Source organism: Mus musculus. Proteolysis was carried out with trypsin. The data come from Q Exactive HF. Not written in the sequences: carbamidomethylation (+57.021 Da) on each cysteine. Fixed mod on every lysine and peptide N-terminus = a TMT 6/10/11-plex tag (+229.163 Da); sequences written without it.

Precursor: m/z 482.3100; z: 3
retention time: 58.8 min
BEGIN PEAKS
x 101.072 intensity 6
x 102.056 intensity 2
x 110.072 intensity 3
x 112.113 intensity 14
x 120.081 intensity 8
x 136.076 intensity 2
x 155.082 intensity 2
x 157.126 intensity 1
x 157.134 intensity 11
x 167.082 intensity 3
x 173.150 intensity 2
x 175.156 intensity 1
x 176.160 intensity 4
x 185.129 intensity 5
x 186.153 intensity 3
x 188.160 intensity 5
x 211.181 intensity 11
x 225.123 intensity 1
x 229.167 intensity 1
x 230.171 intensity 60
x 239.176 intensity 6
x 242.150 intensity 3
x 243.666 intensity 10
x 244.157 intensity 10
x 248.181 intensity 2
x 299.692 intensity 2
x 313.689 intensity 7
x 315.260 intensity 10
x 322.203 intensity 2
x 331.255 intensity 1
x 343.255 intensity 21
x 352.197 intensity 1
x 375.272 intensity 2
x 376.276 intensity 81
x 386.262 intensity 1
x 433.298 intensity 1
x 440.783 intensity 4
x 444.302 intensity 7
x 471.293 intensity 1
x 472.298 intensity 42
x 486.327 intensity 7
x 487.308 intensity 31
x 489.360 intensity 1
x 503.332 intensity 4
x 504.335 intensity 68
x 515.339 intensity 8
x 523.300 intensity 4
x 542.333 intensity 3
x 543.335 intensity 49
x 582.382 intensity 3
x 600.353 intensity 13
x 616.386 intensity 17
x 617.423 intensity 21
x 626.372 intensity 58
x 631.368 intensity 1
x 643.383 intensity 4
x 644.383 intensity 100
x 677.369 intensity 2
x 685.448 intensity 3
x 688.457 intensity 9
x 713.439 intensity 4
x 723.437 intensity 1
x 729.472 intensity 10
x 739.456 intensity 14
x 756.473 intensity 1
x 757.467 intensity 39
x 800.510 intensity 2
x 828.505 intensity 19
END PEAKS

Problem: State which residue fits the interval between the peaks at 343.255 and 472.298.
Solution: For a gap of 129.043, the match is glutamate (E), with residue mass 129.043.

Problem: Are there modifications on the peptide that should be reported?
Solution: No, none to report.

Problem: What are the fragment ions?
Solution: 101.072 [immonium Q] | 102.056 [immonium E] | 157.134 [internal LA-CO] | 185.129 [internal LA] | 230.171 [tag ion] | 242.150 [internal LQ] | 244.157 [y2-NH3^2] | 315.260 [a1] | 343.255 [b1] | 376.276 [y1] | 444.302 [a2] | 472.298 [b2] | 486.327 [y2-H2O] | 504.335 [y2] | 515.339 [a3] | 543.335 [b3] | 616.386 [a4] | 617.423 [y3] | 626.372 [b4-H2O] | 644.383 [b4] | 688.457 [y4] | 729.472 [a5] | 739.456 [b5-H2O] | 757.467 [b5] | 800.510 [a6] | 828.505 [b6]

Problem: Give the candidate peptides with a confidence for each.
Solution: LEATLALQK [0.99]

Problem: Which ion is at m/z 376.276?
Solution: m/z 376.276 represents y1, namely the last residue (K), charge 1+.